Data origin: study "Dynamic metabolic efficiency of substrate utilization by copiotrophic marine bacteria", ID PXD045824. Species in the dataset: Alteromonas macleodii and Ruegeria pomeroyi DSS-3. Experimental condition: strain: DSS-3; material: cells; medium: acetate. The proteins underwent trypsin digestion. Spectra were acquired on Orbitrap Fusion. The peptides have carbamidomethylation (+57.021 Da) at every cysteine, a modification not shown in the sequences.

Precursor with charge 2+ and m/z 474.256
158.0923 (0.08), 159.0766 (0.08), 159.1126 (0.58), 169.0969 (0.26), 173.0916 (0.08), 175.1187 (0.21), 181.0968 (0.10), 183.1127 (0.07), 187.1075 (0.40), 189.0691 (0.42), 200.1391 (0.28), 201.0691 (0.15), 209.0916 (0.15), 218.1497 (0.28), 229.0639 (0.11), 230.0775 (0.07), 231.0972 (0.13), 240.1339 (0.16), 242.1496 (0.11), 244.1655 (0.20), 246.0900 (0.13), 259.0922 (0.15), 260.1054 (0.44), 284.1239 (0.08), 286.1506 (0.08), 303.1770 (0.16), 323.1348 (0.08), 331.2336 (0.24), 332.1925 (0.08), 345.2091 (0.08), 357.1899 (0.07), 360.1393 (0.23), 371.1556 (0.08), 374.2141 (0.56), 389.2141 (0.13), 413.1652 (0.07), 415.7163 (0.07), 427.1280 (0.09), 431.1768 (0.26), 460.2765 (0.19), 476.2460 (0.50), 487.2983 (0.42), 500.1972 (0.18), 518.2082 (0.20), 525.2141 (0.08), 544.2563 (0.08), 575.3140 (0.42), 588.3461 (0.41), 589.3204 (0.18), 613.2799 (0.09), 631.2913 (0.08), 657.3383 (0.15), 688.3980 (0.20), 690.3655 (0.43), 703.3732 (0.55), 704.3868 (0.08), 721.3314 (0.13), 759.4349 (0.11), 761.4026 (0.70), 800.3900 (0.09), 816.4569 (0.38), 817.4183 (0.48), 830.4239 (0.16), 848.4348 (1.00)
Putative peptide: MGALVSGGQK
Conf.: 0.90
Backbone bonds with an ion: 7 of 9 | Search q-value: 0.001 | Protein match: Phenylacetic acid degradation protein PaaZ (paaZ, Q5LVG7) | Residues: 336-345 | Species: Ruegeria pomeroyi | Residues the ladder does not order: G8-K10
Peak annotations: 189.0691 = b2 | 260.1054 = b3 | 332.1925 = y3 | 389.2141 = y4 | 476.2460 = y5 | 575.3140 = y6 | 688.3980 = y7 | 759.4349 = y8 | 816.4569 = y9
Probable second peptide in the scan: VSATEEIAK, 2+, precursor 474.26. Ions: 187.1075 = b2 | 218.1497 = y2 | 331.2336 = y3 | 460.2765 = y4 | 589.3204 = y5 | 690.3655 = y6 | 761.4026 = y7 | 848.4348 = y8